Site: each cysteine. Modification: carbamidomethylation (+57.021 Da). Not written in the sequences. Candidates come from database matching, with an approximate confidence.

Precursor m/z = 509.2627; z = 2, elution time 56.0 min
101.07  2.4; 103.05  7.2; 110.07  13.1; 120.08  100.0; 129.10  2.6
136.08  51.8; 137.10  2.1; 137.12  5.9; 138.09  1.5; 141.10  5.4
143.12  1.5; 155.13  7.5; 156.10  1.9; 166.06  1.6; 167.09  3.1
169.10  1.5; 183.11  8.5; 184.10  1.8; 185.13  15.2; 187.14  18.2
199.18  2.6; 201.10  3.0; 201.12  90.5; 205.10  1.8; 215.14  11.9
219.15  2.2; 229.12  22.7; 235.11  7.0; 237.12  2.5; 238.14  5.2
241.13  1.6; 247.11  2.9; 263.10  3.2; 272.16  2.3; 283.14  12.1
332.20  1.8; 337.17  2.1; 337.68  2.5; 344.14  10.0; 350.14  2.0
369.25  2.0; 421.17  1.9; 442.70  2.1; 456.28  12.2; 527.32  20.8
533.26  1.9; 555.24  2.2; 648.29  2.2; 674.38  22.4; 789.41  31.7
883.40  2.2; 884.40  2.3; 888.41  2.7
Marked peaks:
120.08	imm(F)
201.12	a2
789.41	y7
229.12	b2
674.38	y6
527.32	y5
185.13	y1
456.28	y4
344.14	b3
235.11	int. DF-CO
263.10	int. DF
272.16	int. ASL
369.25	y3
421.17	int. DFAS
Top candidate: DLDFASLAR[+10.0083] - probable, 90%
Explained intensity: 62%
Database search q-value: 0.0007
From protein: ATP-dependent RNA helicase DDX55 (DDX55, Q8NHQ9)
Measured neutral mass: 1016.511 Da
Order taken from the database: D1-L2, L7-A8

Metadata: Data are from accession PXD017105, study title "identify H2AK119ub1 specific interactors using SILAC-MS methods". Species sampled: Homo sapiens. Experimental condition: strain: HEK293T; material: nuclear extract pull-down; extract: mononucleosome pull-down, in-gel digest; bait: H2AK119ub1 mononucleosome and unmodified H2A mononucleosome mixed. Enzyme: trypsin. The spectra come from Q Exactive, and fragmentation was by HCD.